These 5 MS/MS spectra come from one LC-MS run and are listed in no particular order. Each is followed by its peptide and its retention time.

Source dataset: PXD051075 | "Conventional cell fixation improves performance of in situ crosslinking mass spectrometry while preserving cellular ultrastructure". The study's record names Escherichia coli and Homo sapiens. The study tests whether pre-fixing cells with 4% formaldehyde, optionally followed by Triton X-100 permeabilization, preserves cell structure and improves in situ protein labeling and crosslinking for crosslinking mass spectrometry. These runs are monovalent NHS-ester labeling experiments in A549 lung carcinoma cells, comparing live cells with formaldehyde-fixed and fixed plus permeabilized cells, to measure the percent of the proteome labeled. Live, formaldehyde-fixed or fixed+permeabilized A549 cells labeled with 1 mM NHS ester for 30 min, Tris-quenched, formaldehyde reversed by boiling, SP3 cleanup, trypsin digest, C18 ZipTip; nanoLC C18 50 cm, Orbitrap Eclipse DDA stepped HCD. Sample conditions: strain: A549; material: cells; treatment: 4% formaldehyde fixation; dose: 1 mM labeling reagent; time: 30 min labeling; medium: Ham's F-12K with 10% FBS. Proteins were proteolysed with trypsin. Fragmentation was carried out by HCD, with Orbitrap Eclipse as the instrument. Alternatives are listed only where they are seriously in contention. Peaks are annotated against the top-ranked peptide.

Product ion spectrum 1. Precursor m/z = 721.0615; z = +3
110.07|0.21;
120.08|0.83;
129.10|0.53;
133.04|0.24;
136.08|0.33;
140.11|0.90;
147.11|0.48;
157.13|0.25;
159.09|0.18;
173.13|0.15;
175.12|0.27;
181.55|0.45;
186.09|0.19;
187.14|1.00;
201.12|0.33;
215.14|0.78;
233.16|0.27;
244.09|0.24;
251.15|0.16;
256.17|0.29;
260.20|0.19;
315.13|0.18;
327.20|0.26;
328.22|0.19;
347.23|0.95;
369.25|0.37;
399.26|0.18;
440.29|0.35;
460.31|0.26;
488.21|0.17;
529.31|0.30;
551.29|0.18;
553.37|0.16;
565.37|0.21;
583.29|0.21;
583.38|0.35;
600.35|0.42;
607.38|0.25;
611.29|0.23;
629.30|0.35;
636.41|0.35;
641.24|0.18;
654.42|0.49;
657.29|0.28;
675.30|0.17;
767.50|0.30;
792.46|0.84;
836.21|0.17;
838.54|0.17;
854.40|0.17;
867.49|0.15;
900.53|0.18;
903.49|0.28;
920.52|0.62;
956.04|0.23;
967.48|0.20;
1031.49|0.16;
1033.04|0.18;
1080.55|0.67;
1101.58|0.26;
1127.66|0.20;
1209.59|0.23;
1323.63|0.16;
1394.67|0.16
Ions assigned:
F immonium	120.08
y1-H2O	129.10
C(cam) immonium	133.04
y1	147.11
int(IS-CO)	173.13
int(AN)	186.09
a2	187.14
int(IS)	201.12
b2	215.14
int(NE)	244.09
int(AK(+56.03))	256.17
y2	260.20
int(ANE)	315.13
int(AK(+56.03)A)	327.20
b3	328.22
y3	347.23
int(LAK(+56.03))	369.25
b4	399.26
int(LAK(+56.03)A)	440.29
y4	460.31
b5-H2O	565.37
b5	583.38
y5	607.38
b6-H2O	636.41
b6	654.42
b7	767.50
y7	792.46
b8	838.54
y8-NH3	903.49
y8	920.52
y9	1080.55
y10	1209.59
y11	1323.63
y12	1394.67
Assignment: TLLAK(+56.03)AIANEC(+57.02)QANFISIK 0.90
Recorded at 161.0 min

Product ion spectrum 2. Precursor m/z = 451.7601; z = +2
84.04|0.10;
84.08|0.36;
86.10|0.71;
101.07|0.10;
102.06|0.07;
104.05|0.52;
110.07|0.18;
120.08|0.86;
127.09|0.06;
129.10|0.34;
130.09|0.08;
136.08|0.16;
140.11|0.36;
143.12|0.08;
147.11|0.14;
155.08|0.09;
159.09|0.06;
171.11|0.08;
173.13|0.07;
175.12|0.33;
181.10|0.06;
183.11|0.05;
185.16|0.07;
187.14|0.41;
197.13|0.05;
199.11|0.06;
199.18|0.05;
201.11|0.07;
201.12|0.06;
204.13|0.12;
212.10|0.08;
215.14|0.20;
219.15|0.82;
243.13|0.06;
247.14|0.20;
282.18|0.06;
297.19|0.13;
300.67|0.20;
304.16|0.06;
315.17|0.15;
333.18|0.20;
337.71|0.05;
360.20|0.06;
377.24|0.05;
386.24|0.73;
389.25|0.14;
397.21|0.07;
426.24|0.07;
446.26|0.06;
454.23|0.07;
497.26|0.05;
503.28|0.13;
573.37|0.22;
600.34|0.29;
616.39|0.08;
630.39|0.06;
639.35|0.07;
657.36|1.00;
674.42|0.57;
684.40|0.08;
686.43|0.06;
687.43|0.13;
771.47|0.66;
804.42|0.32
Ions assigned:
L/I immonium	86.10
M immonium	104.05
y1	175.12
a2	201.11
y5++	337.71
y6-H2O++	377.24
y6++	386.24
y3	389.25
y4	573.37
y5	674.42
y6	771.47
Assignment: MPTK(+56.03)TLR 0.90
Recorded at 47.1 min

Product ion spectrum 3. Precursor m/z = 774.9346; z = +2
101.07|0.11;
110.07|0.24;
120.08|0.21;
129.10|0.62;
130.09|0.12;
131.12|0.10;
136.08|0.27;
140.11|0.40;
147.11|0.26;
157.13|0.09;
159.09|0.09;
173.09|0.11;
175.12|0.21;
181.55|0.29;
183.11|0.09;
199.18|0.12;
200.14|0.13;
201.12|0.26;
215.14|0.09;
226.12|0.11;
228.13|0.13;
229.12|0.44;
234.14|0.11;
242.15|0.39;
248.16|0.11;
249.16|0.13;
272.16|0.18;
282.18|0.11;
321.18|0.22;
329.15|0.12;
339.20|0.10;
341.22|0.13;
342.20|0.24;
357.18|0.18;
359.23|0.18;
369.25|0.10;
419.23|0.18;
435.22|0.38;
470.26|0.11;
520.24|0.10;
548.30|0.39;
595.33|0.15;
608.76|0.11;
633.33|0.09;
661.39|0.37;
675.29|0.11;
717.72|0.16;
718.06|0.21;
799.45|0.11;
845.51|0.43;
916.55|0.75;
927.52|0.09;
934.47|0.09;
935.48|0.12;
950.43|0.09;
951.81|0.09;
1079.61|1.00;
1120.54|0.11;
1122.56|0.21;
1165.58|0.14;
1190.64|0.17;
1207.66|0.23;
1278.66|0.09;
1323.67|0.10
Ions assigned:
Q immonium	101.07
y1-H2O	129.10
y1-NH3	130.09
Y immonium	136.08
y1	147.11
int(LN-CO)	200.14
a2	201.12
int(LN)	228.13
b2	229.12
y2	234.14
int(LQ)	242.15
y3	321.18
int(LLN)	341.22
b3	342.20
int(DLQ)	357.18
int(AK(+56.03)L)	369.25
int(YAK(+56.03))	419.23
y4	435.22
b4	470.26
int(DLQY)	520.24
y5	548.30
y10-H2O++	595.33
b5	633.33
y6	661.39
y7	845.51
y8	916.55
y9	1079.61
y10-NH3	1190.64
y10	1207.66
Assignment: LDLQYAK(+56.03)LLNSSK 0.90
Recorded at 130.7 min

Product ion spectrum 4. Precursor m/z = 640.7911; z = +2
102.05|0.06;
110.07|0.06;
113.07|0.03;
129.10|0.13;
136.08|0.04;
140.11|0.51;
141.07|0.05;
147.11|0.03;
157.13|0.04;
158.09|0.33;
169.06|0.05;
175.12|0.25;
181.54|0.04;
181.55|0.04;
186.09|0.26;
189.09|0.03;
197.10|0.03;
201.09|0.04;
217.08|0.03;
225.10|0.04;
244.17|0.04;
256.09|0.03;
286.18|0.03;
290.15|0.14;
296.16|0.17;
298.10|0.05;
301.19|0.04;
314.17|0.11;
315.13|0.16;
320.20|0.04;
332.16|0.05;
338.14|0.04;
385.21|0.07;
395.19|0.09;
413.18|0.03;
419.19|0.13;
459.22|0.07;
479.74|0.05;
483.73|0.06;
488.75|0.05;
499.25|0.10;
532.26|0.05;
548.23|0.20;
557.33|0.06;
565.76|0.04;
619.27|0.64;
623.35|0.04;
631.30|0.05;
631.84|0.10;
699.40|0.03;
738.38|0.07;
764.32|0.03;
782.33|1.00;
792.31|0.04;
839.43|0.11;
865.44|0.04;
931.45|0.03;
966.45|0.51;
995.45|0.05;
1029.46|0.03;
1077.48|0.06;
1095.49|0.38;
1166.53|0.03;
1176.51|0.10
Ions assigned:
E immonium	102.05
Y immonium	136.08
a2	158.09
b2-NH3	169.06
y1	175.12
b2	186.09
int(AE)	201.09
int(EK(+56.03)-CO)	286.18
y2	290.15
int(EK(+56.03)-H2O)	296.16
b3-NH3	298.10
int(EK(+56.03))	314.17
b3	315.13
int(AEK(+56.03))	385.21
y3	419.19
y7++	483.73
b4	499.25
y4	548.23
y5	619.27
y6-H2O	764.32
y6	782.33
y7	966.45
y8-H2O	1077.48
y8	1095.49
y9	1166.53
Assignment: NAEK(+56.03)YAEEDR 0.90
Recorded at 34.9 min

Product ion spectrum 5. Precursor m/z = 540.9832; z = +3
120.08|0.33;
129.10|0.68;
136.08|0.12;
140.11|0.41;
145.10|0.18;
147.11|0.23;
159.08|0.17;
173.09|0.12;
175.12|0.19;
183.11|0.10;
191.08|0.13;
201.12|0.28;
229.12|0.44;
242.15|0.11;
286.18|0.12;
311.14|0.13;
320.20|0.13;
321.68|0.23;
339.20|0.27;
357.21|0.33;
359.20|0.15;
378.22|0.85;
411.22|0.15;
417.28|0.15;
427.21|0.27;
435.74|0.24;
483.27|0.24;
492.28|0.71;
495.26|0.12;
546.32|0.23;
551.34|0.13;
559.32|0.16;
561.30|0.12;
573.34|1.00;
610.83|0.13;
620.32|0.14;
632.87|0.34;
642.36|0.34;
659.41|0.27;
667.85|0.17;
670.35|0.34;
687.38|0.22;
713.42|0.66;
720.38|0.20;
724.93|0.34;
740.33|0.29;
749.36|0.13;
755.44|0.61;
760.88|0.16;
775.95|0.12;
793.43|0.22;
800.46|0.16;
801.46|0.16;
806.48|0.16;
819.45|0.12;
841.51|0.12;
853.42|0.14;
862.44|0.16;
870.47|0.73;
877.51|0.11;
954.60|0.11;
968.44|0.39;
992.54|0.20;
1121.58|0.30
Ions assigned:
F immonium	120.08
y1-H2O	129.10
Y immonium	136.08
a2	145.10
y1	147.11
b2	173.09
b3-H2O	339.20
b3	357.21
y9++	551.34
y10++	632.87
y6	713.42
y11++	724.93
y7	841.51
y8	954.60
Assignment: ATK(+56.03)YFLKPEVLQK 0.90
Recorded at 94.8 min